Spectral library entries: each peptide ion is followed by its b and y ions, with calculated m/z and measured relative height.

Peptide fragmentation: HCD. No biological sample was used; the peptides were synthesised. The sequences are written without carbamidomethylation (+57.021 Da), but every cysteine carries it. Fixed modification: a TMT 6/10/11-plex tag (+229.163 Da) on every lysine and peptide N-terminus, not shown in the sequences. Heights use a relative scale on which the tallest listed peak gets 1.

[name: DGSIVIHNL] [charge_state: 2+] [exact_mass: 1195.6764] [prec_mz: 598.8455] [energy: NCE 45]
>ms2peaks
132.102   0.02 (y1)
246.145   0.05 (y2)
345.197   0.19 (b1)
383.204   0.09 (y3)
402.219   0.07 (b2)
489.251   0.78 (b3)
602.335   1.00 (b4)
701.403   0.68 (b5)
814.487   0.12 (b6)
852.494   0.02 (y8)

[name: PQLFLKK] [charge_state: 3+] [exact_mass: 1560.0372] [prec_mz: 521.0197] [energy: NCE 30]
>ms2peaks
367.270   0.23 (y2²⁺)
376.276   0.95 (y1)
423.812   0.39 (y3²⁺)
455.282   0.41 (b2)
497.347   1.00 (y4²⁺)
553.889   0.62 (y5²⁺)
568.366   0.41 (b3)
593.392   0.72 (b6²⁺)
617.918   0.49 (y6²⁺)
715.434   0.24 (b4)
733.534   0.21 (y2)
828.518   0.16 (b5)
846.618   0.20 (y3)
993.686   0.24 (y4)
1106.770   0.07 (y5)

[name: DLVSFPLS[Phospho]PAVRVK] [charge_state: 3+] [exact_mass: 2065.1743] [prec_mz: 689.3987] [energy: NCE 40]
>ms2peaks
316.226   0.06 (y3²⁺)
345.197   0.62 (b1)
365.760   0.05 (y4²⁺)
376.276   0.57 (y1)
449.805   1.00 (y6²⁺)
458.281   0.52 (b2)
475.344   0.19 (y2)
533.305   0.03 (y7²⁺)
557.350   0.45 (b3)
644.382   0.60 (b4)
791.450   0.39 (b5)
898.604   0.08 (y6)